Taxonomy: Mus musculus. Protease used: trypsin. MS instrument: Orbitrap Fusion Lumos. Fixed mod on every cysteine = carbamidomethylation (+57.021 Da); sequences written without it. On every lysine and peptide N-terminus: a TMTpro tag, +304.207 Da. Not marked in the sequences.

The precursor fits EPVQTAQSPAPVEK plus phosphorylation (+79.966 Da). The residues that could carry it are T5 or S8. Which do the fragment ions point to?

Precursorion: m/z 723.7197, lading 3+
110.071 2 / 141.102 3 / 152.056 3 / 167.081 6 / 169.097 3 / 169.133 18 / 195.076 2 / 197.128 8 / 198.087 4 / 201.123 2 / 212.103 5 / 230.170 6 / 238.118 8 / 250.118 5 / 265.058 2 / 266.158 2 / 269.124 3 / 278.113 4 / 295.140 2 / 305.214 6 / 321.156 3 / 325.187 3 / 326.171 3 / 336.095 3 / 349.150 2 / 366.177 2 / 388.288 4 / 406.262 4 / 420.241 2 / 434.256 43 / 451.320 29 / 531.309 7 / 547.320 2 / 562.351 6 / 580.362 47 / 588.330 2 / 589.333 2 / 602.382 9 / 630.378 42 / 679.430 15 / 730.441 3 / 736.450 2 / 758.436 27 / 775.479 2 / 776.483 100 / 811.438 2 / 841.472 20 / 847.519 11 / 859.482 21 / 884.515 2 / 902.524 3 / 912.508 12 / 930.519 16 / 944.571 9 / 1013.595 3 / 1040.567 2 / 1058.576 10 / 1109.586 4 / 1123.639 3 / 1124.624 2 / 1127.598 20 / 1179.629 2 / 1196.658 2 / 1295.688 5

A modification at S8 accounts for b5 at 859.482, b6 at 930.519 and b7 at 1058.576, whereas one at T5 does not. S8 is the site: EPVQTAQS(+79.97)PAPVEK.

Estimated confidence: 0.99
Fragment annotation: y4 776.483, y2 580.362, b1 434.256, b3 630.378, y1 451.320, b4 758.436, b5 859.482, b5-H2O 841.472, b8-H3PO4 1127.598, int. PV-CO 169.133, b6 930.519, y3 679.430, b6-H2O 912.508, y5 847.519, b7 1058.576, a3 602.382, y6 944.571, int. PV 197.128, b2 531.309, whole tag 305.214, y2-H2O 562.351, b10-H3PO4 1295.688, a1 406.262, int. PVE 326.171, int. PVQ 325.187, a4 730.441, a6 902.524, y7-H3PO4 1013.595, int. S(+79.97)PA 336.095, int. PA 169.097, int. PA-CO 141.102, int. S(+79.97)P 265.058, b7-H2O 1040.567